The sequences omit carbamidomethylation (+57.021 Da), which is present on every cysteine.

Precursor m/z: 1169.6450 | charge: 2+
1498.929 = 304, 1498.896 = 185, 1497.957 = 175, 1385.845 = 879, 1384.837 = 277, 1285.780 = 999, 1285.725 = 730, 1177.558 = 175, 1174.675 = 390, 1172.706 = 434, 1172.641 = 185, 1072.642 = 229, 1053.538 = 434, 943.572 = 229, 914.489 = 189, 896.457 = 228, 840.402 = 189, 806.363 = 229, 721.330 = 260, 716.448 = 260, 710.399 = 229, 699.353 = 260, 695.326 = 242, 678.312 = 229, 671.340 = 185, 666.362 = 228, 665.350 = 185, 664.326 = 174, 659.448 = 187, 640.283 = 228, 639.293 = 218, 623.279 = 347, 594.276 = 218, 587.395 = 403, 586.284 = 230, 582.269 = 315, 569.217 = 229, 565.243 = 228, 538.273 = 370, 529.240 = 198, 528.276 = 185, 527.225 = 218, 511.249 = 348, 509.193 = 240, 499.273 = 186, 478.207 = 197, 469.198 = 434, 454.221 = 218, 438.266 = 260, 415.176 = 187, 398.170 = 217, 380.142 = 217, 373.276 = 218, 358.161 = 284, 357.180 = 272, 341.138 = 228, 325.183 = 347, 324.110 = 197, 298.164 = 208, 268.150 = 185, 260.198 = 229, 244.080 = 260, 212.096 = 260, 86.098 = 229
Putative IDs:
1) TTLGPNEQLVLTQDLGALTIIK (90%)
Chemical formula: C104H180N26O34 | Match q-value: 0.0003 | Observed mass: 2337.275 Da | Order not fixed by the main ion series: T1-L9, T12-Q13, D14-T19, I21-K22
Labelled peaks:
1498.929 = 304 [?], 1498.896 = 185 [?], 1497.957 = 175 [?], 1385.845 = 879 [?], 1384.837 = 277 [y13], 1285.780 = 999 [y12], 1285.725 = 730 [?], 1177.558 = 175 [?], 1174.675 = 390 [?], 1172.706 = 434 [y11], 1172.641 = 185 [?], 1072.642 = 229 [?], 1053.538 = 434 [b10], 943.572 = 229 [y9], 914.489 = 189 [?], 896.457 = 228 [?], 840.402 = 189 [?], 806.363 = 229 [?], 721.330 = 260 [?], 716.448 = 260 [?], 710.399 = 229 [?], 699.353 = 260 [?], 695.326 = 242 [b7-H2O], 678.312 = 229 [?], 671.340 = 185 [?], 666.362 = 228 [?], 665.350 = 185 [?], 664.326 = 174 [?], 659.448 = 187 [?], 640.283 = 228 [?], 639.293 = 218 [?], 623.279 = 347 [?], 594.276 = 218 [?], 587.395 = 403 [?], 586.284 = 230 [?], 582.269 = 315 [?], 569.217 = 229 [?], 565.243 = 228 [?], 538.273 = 370 [?], 529.240 = 198 [?], 528.276 = 185 [?], 527.225 = 218 [?], 511.249 = 348 [?], 509.193 = 240 [?], 499.273 = 186 [?], 478.207 = 197 [?], 469.198 = 434 [?], 454.221 = 218 [?], 438.266 = 260 [?], 415.176 = 187 [?], 398.170 = 217 [?], 380.142 = 217 [?], 373.276 = 218 [y3], 358.161 = 284 [?], 357.180 = 272 [?], 341.138 = 228 [?], 325.183 = 347 [?], 324.110 = 197 [?], 298.164 = 208 [?], 268.150 = 185 [?], 260.198 = 229 [y2], 244.080 = 260 [?], 212.096 = 260 [?], 86.098 = 229 [imm L/I]

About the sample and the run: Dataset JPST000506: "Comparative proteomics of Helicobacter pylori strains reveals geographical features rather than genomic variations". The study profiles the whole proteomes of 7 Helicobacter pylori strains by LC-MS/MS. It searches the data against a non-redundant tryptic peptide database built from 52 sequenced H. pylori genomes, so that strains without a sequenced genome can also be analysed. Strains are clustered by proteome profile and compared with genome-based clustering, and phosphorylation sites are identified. Experimental condition: organism: Helicobacter pylori. Proteins were digested with trypsin.